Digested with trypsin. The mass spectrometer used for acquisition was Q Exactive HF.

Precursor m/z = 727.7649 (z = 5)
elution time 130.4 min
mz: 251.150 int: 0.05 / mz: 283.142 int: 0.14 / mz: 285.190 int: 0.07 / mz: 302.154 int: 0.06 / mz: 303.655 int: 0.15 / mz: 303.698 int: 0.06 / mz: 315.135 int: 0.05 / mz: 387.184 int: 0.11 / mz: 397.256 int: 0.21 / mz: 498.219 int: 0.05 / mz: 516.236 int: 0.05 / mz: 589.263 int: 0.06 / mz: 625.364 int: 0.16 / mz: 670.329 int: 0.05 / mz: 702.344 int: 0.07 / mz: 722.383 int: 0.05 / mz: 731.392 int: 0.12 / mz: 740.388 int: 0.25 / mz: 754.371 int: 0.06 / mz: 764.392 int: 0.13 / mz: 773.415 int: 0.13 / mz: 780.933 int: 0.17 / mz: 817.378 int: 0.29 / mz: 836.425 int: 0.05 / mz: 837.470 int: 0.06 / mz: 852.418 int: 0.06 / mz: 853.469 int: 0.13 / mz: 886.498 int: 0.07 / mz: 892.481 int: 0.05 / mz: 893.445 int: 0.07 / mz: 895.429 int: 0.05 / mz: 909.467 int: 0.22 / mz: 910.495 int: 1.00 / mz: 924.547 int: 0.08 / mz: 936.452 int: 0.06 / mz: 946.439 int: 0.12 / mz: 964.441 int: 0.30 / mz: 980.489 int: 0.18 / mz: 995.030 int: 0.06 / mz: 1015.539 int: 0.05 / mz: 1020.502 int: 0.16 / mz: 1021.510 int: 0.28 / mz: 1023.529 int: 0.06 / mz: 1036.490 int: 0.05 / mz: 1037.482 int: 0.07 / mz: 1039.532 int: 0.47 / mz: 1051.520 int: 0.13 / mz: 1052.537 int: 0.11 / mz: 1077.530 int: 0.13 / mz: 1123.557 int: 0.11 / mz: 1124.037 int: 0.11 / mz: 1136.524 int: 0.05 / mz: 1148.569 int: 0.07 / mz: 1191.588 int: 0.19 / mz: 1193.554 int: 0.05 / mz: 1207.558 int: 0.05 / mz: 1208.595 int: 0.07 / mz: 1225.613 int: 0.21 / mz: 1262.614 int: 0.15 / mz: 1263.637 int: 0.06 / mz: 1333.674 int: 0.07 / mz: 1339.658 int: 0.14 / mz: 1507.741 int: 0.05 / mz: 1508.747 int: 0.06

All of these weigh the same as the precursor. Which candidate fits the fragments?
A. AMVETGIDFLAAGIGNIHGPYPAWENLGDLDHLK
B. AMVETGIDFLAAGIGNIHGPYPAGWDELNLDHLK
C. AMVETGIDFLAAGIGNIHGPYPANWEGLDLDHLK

Answer: C

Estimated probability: 99%
Ions assigned:
251.150,int(IH)
302.154,b3+
387.184,int(VETG)
397.256,y3+
589.263,b6+
625.364,y5+
670.329,y11++
702.344,b7+
722.383,y6-H2O+
740.388,y6+
754.371,y13++
817.378,b8+
853.469,y7+
892.481,y8-H2O+
910.495,y8+
936.452,a9+
946.439,b9-H2O+
964.441,b9+
1039.532,y9+
1077.530,b10+
1123.557,y20++
1148.569,b11+
1208.595,y22++
1225.613,y10+
1339.658,y11+
1507.741,y13+
1508.747,y13+ iso1